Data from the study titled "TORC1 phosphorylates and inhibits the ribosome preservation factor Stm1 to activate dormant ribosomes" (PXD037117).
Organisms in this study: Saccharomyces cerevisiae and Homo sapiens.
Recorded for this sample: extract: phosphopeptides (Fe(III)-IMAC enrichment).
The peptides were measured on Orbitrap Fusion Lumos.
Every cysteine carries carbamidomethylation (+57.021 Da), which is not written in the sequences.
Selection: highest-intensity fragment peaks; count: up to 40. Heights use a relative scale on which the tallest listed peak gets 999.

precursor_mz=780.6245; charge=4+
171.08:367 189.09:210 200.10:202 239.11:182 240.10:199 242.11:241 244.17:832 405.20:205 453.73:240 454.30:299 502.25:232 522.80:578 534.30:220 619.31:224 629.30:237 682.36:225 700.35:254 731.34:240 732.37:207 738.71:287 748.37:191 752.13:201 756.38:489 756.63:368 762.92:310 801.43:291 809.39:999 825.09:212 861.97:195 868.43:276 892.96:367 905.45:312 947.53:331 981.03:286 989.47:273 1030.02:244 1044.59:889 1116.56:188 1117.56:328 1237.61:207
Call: none found